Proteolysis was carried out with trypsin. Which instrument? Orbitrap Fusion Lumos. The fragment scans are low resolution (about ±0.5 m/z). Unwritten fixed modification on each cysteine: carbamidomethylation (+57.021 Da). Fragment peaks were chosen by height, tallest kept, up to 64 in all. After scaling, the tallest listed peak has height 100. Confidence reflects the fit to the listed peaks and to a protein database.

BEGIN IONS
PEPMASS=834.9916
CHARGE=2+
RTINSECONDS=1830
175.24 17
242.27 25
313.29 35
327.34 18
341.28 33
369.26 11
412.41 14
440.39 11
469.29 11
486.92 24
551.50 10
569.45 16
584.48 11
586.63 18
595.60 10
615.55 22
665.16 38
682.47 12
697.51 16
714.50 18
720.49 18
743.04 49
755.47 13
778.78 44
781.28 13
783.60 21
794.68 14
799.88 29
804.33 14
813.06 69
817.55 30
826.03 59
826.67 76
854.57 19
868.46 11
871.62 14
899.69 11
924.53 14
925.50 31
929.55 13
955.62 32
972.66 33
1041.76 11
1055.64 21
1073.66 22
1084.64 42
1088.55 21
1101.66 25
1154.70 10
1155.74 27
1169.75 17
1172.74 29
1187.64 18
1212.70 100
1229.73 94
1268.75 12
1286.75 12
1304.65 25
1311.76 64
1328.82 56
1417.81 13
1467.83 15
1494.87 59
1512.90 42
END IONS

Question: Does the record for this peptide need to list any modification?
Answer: No reportable modification.

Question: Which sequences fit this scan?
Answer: IAGVVGAETATIGVVRR
Estimated probability: 99%
Next best: none in contention

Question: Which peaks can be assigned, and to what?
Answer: 175.24 = y1 | 871.62 = y8 | 972.66 = y9 | 486.92 = y9^2+ | 1101.66 = y10 | 551.50 = y10^2+ | 1172.74 = y11 | 1229.73 = y12 | 615.55 = y12^2+ | 1328.82 = y13 | 665.16 = y13^2+ | 714.50 = y14^2+ | 743.04 = y15^2+ | 778.78 = y16^2+ | 242.27 = b3 | 341.28 = b4 | 440.39 = b5 | 697.51 = b8 | 1494.87 = b16 | 569.45 = y5-NH3 | 682.47 = y6-NH3 | 783.60 = y7-NH3 | 854.57 = y8-NH3 | 955.62 = y9-NH3 | 1084.64 = y10-NH3 | 1154.70 = y11-H2O | 1155.74 = y11-NH3 | 1212.70 = y12-NH3 | 1311.76 = y13-NH3 | 1467.83 = y15-NH3 | 469.29 = a6 | 1055.64 = a12 | 313.29 = y2-H2O or a4 | 412.41 = a5 or y3-H2O | 826.03 = precursor-H2O^2+

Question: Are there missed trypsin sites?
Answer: No cut occurred after R16, so the count is 1.

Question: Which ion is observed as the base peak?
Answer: The peak at m/z 1212.70 comes from y12-NH3, that is, the last 12 residues (GAETATIGVVRR), charge 1+ after loss of ammonia.

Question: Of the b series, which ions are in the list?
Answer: b3, b4, b5, b8 and b16.